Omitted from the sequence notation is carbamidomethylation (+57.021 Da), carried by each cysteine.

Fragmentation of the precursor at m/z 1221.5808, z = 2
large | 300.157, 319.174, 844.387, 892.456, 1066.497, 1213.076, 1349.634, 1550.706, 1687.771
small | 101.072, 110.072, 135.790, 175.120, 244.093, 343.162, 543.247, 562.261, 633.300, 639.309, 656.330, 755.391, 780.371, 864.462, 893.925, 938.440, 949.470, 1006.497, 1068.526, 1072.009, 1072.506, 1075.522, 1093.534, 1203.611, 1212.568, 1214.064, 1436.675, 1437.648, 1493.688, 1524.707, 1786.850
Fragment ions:
ion	m/z
y(1) +R	175.120
y(3) +GS	319.174
y(6) +GAD	562.261
y(7) +A	633.300
y(8) +F	780.371
y(10) +GT	938.440
y(12) +GA	1066.497
y(14) +PW	1349.634
y(15) +S	1436.675
y(16) +G	1493.688
y(17) +G	1550.706
y(18) +H	1687.771
y(18)^2	844.387
y(19) +V	1786.850
y(19)^2	893.925
y(22)^2 +LNE	1072.009
b(3) +LAD	300.157
b(6) +LNE	656.330
b(7) +V	755.391
b(8) +H	892.456
b(9) +G	949.470
b(10) +G	1006.497
b(11) +S	1093.534
b(6)-NH3	639.309
b(11)-H2O	1075.522
a(8)	864.462
prec-H2O^2	1212.568
prec-NH3^2	1213.076
int. NE	244.093
int. DLN	343.162
imm H	110.072
y(22)^2 isotope	1072.506
Top candidate: LADLNEVHGGSPWGAGTFAGADGSR - 0.99
Modifications: none | Elemental formula: C105H156N32O36 | Calculated monoisotopic mass: 2441.1360 Da | Precursor mass error: +4.5 ppm | Backbone bonds with an ion: 14 of 24 | Organism: Candida albicans | Residues the ladder does not order: L1-D3, L4-E6, P12-W13, G14-A15, G16-T17, G20-D22, G23-S24

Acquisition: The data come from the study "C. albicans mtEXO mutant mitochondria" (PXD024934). Sampled organism(s): Candida albicans. The study examines how loss of the main mitochondrial RNA-degrading complex (mtEXO) changes the mitochondrial proteome of Candida albicans. Proteins from mitochondria isolated from mutant and control strains were compared by LC-MS/MS. Experimental condition: material: isolated mitochondria; extract: FASP trypsin digest. Digestion protease: trypsin. Run on LTQ Orbitrap Elite, fragmented with HCD.